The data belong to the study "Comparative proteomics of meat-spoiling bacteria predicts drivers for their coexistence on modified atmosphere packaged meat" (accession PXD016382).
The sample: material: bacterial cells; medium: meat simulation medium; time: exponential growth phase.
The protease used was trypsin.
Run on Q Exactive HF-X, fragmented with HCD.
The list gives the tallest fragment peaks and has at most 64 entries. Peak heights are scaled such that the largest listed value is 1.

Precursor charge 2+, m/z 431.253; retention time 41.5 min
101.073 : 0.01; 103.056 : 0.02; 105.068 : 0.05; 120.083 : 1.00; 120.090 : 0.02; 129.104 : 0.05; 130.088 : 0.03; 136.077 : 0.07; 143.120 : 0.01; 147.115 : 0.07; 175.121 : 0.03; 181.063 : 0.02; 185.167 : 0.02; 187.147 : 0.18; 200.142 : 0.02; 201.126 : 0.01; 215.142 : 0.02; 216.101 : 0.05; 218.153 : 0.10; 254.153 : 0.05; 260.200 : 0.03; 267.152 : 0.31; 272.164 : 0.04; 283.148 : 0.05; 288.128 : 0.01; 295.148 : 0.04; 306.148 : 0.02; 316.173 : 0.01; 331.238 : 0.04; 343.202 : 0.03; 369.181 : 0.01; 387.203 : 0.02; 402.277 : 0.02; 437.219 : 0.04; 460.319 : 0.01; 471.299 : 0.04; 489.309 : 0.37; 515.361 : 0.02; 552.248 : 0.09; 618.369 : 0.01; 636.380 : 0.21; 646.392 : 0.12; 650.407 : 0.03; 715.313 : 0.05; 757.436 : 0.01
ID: SQMLAALK
Posterior probability: 90%
Modified residues: none
Theoretical neutral mass: 860.4790 Da
Share of listed intensity explained: 9%
Bonds covered: 6 of 7
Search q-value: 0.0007
Stretches of unproven order: S1-Q2
Assignments: immonium Q 101.073; y1-18 129.104; y1-17 130.088; y1 147.115; b2 216.101; y2 260.200; y3 331.238; y4 402.277; y5 515.361; y7-17 757.436